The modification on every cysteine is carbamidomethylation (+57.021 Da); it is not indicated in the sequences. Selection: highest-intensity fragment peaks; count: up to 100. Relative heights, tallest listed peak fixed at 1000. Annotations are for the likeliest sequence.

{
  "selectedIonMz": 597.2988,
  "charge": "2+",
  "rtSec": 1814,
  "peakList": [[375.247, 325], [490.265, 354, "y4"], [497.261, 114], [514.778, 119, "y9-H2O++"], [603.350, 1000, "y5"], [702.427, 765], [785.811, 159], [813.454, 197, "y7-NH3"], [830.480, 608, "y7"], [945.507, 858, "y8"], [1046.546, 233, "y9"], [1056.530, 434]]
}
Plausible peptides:
- M(ox)TDQVLDSIR	99%
Monoisotopic mass: 1192.5758 Da
Error: +6.1 ppm
Explained intensity: 65%
Bond coverage: 5 of 9
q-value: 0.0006
Precursor neutral mass: 1192.583 Da

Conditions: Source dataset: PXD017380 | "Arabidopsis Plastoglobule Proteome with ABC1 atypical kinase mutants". Species sampled: Arabidopsis thaliana. Sample details: strain: Col-0; time: 2.5 weeks growth; medium: soil, 16 hour photoperiod. The proteins had been digested by trypsin. For these measurements the instrument was Q Exactive.